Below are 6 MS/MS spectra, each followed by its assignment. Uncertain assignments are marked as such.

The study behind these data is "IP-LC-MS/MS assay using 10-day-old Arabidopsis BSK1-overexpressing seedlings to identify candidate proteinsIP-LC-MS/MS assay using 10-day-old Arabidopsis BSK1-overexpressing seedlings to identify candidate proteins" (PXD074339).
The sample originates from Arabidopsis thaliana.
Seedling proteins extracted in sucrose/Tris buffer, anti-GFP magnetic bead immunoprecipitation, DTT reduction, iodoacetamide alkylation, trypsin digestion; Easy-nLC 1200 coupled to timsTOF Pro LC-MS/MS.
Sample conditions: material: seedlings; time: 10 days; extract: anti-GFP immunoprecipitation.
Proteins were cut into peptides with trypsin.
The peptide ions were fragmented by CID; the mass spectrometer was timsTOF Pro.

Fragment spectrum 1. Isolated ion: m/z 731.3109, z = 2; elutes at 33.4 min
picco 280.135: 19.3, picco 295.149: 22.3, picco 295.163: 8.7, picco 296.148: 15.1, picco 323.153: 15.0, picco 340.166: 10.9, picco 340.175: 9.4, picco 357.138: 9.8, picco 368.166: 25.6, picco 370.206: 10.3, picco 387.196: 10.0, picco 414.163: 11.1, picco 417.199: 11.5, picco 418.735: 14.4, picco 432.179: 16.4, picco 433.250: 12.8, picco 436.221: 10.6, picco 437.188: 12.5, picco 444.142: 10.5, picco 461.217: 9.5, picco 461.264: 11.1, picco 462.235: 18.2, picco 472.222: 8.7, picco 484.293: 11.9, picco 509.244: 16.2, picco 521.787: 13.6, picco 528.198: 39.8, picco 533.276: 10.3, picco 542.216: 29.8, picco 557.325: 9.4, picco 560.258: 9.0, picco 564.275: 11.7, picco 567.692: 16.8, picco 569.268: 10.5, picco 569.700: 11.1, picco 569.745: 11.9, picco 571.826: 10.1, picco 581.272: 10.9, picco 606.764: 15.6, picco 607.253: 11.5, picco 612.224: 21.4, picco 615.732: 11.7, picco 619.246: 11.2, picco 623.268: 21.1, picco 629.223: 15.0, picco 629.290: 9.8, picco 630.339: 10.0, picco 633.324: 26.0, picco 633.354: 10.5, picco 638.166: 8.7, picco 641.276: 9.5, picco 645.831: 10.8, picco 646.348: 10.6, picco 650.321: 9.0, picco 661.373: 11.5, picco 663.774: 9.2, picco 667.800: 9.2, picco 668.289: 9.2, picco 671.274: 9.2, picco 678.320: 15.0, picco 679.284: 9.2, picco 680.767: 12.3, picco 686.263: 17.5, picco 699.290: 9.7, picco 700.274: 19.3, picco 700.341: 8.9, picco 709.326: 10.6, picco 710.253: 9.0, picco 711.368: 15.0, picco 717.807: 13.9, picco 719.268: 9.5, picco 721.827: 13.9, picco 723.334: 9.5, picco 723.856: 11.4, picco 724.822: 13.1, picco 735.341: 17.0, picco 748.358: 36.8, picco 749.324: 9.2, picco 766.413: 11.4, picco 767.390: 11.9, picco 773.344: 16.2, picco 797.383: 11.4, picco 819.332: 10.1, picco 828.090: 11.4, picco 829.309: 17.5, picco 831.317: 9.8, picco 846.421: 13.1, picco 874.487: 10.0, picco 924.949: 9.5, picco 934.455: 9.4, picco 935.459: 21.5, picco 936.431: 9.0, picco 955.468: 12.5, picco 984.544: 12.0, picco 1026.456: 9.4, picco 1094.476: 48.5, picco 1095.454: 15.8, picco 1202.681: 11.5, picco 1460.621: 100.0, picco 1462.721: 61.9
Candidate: [+57.0215]-FYC[+57.0215]WDTAGQEK (40%)
Peak identities: y_9 at 1094.48 | b_3 at 528.20 | y_7 at 748.36 | y_6 at 633.32 | b_2 at 368.17 | b_5 at 829.31 | y_3-17 at 387.20

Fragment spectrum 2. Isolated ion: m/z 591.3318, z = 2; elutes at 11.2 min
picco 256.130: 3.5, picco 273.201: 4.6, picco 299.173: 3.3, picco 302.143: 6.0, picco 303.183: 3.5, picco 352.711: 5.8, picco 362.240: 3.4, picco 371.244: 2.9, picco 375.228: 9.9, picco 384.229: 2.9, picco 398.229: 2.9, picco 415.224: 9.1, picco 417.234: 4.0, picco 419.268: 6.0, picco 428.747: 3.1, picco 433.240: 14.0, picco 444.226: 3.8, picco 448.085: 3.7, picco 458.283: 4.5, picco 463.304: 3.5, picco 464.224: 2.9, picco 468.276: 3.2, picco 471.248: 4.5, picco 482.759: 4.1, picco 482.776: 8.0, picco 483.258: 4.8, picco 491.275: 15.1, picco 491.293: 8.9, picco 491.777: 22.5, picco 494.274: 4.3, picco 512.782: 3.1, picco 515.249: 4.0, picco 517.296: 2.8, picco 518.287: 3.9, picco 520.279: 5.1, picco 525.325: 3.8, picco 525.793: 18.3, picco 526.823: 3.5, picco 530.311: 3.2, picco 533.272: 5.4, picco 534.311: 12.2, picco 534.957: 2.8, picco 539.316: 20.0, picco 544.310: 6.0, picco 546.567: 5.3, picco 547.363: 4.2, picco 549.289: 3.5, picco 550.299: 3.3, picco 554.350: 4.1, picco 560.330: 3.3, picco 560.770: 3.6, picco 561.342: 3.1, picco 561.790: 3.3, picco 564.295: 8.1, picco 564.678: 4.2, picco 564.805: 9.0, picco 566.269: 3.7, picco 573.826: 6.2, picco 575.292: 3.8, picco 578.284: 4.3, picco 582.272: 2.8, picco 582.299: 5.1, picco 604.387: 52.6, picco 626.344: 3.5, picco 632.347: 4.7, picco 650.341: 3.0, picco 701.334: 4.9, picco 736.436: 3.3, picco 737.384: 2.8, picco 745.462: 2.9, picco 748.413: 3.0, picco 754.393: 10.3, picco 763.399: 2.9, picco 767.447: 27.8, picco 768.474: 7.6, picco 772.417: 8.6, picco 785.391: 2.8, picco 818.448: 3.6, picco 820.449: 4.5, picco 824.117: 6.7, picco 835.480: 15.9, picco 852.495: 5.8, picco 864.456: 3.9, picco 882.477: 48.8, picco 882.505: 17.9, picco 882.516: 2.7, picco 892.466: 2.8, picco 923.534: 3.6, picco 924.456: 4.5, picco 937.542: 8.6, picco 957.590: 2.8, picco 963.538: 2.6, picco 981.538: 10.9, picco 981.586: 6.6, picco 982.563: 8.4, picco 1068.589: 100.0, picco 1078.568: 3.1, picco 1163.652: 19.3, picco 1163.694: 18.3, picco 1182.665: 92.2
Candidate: LSVDYGKK[+57.0215]SK (65%); LSVDYGK[+57.0215]KSK (5%)
Peak identities (first sequence): y_9 at 1068.59 | y_5 at 604.39 | y_7 at 882.48 | y_6 at 767.45 | y_9-18^2 at 525.79 | y_8^2 at 491.28 | internal YGKK[+57.0215] at 534.31 | y_8 at 981.54 | y_6-18^2 at 375.23 | b_4 at 415.22 | y_3 at 419.27 | y_8-17^2 iso1 at 483.26 | b_5 at 578.28 | y_4 at 547.36 | y_8-17^2 at 482.76 | b_9^2 at 518.29 | y_7-18 at 864.46 | b_7 at 763.40 | internal GKK[+57.0215] at 371.24 | y_6^2 at 384.23 | y_8-18 at 963.54

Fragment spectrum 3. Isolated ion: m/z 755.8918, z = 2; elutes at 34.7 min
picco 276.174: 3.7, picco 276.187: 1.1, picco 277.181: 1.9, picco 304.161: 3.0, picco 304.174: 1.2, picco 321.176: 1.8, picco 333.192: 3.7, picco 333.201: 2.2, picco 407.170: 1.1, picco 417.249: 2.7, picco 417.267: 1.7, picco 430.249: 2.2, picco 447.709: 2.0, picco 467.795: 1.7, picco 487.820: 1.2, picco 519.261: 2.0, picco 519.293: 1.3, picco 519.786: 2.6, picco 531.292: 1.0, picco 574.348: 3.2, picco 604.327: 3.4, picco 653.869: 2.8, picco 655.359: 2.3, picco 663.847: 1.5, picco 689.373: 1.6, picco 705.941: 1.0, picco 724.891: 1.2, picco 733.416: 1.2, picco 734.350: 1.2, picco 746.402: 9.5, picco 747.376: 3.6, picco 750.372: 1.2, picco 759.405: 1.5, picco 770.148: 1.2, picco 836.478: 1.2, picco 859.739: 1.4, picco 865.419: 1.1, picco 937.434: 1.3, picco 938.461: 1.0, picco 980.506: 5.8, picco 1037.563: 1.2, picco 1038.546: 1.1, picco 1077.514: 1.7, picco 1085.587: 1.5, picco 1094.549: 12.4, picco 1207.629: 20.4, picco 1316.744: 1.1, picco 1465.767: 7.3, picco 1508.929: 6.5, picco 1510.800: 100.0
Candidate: [+57.0215]-FVIGGPHGDAGLTGR (40%)
Peak identities: y_13 at 1207.63 | y_12 at 1094.55 | y_10 at 980.51 | y_3 at 333.19 | a_2 at 276.17 | precursor-17^2 at 747.38 | b_2 at 304.16 | b_3 at 417.25 | y_11^2 at 519.26 | y_12-17 at 1077.51 | b_9 at 937.43 | y_9-18 at 865.42 | internal PHGD at 407.17 | b_5 at 531.29

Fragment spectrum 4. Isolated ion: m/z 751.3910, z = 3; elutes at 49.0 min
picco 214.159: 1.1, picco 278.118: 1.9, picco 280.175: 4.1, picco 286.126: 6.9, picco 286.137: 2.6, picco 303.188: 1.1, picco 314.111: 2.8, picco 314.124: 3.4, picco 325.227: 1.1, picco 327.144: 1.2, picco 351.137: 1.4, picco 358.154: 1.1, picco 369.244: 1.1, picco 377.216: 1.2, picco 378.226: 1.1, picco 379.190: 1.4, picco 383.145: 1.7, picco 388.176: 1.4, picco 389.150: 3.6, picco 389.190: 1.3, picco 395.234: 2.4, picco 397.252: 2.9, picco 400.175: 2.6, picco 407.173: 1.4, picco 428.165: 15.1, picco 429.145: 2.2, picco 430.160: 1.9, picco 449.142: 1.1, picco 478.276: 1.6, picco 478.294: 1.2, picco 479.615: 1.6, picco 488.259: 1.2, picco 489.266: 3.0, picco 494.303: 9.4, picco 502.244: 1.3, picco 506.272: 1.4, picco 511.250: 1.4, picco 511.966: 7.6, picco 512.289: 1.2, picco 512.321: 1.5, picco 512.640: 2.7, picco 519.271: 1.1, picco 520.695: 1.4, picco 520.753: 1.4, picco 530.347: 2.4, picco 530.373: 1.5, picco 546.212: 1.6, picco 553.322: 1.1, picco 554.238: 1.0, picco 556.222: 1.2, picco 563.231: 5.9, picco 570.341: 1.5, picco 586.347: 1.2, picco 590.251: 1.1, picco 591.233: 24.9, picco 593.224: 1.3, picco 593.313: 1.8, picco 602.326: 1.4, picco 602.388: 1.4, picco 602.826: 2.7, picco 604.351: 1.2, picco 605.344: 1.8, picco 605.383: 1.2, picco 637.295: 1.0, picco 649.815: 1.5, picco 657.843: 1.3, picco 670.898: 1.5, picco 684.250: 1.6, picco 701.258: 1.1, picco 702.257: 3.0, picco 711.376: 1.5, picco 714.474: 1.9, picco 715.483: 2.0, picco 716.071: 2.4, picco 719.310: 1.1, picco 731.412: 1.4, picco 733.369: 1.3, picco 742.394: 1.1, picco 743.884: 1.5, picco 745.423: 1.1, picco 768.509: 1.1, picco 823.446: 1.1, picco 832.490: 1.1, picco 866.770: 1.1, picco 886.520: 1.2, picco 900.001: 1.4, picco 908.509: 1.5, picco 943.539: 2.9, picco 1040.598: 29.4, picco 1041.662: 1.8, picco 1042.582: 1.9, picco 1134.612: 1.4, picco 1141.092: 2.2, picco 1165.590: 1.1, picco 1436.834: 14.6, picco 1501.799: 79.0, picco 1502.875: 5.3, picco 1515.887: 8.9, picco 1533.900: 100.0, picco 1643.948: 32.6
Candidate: C[+39.9949]GINYQPPTVVPGGDLAKVQR (70%)
Peak identities: y_15 at 1533.90 | y_16-18 at 1643.95 | y_10 at 1040.60 | b_5 at 591.23 | b_4 at 428.17 | y_14 at 1436.83 | internal PPTVV at 494.30 | y_15-18 at 1515.89 | a_3 at 286.13 | a_5 at 563.23 | b_3 at 314.12 | b_6-17 at 702.26 | internal PTVV at 397.25 | y_9 at 943.54 | y_4 at 530.35 | internal PPTV at 395.23 | internal NY at 278.12 | y_6 at 714.47 | y_11^2 at 570.34 | y_10-17^2 at 512.29 | y_8 at 886.52

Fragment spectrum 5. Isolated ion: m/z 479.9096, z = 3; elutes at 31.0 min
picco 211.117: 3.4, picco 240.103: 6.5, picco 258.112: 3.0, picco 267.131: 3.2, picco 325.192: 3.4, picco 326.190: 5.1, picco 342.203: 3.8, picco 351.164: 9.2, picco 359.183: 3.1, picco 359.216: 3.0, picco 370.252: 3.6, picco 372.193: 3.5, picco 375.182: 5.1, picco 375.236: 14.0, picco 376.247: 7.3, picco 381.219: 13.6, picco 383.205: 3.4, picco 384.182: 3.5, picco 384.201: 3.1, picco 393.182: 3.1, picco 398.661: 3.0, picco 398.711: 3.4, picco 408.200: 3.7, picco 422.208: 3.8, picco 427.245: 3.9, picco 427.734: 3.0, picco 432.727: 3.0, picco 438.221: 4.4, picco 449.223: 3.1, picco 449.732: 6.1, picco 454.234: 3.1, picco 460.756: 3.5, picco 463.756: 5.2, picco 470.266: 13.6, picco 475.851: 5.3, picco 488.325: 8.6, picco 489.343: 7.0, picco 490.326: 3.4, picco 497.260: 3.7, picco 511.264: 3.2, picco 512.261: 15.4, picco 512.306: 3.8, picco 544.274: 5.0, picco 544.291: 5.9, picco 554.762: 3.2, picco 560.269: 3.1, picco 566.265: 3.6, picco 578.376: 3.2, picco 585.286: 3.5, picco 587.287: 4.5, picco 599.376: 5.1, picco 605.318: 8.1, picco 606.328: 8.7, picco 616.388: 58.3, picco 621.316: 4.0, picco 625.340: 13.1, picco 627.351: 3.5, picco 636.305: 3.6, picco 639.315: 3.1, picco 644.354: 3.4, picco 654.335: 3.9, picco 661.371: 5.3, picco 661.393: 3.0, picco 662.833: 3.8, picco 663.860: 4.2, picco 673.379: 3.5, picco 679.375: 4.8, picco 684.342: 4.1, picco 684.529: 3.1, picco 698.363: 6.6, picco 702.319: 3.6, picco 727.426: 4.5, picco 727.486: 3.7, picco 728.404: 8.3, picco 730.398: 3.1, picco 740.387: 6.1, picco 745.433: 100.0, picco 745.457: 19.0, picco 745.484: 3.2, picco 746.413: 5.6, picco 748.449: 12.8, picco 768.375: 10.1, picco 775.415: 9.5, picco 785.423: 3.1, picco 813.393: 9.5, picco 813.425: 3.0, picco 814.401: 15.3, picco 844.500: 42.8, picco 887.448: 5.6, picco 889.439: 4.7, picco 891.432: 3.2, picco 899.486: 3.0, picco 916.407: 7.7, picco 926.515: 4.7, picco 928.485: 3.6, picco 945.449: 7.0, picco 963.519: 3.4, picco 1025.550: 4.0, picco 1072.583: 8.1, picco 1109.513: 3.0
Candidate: IDHK[+57.0215]FDLMYAK (30%); IDH[+57.0215]KFDLMYAK (10%)
Peak identities (first sequence): y_4 at 512.26 | y_3 at 381.22 | y_5 at 625.34 | b_6 at 813.39 | y_9^2 at 605.32 | y_7 at 887.45 | y_10^2 at 662.83

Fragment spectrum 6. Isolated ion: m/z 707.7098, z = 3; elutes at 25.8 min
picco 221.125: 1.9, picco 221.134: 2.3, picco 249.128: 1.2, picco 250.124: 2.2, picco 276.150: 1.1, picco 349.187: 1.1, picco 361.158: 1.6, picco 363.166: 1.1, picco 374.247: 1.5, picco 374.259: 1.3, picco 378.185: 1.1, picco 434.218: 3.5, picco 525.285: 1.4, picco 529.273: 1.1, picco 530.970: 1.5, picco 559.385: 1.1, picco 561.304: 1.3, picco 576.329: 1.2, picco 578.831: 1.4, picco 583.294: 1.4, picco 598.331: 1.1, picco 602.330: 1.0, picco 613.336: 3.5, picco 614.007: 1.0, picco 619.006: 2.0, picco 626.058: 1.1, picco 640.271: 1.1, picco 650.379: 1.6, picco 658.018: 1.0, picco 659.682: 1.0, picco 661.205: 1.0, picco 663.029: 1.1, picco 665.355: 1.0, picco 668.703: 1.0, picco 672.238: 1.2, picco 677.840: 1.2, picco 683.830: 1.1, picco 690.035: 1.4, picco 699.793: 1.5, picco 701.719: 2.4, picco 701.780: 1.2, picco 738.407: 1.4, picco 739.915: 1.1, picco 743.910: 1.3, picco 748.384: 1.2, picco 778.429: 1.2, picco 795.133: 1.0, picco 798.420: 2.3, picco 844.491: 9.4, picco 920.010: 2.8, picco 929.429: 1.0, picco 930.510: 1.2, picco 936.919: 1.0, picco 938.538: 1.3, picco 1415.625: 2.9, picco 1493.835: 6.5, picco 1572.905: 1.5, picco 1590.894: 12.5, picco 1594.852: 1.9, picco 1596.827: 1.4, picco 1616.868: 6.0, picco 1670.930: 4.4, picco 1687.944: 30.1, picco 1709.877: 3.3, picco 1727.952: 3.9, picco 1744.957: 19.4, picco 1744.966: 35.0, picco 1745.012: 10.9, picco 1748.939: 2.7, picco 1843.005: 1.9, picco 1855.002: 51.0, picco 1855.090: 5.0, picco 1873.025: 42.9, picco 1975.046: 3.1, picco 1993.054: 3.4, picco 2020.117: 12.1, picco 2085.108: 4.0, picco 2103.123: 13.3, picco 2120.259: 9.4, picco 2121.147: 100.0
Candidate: TFQGPPH[+57.0215]GIQVERDKLNK (15%); TFQGPPHGIQVERDK[+57.0215]LNK (10%)
Peak identities (first sequence): precursor at 2121.15 | y_16-18 at 1855.00 | y_16 at 1873.03 | y_14 at 1687.94 | y_15 at 1744.96 | y_13 at 1590.89 | y_17 at 2020.12 | y_12 at 1493.84 | y_14-17 at 1670.93 | y_15-17 at 1727.95 | b_17 at 1975.05 | precursor-18^3 at 701.72 | a_2 at 221.13 | b_16-18 at 1843.01 | y_11^2 at 650.38 | y_3 at 374.25 | y_12-18^2 at 738.41 | b_2 at 249.13 | a_3 at 349.19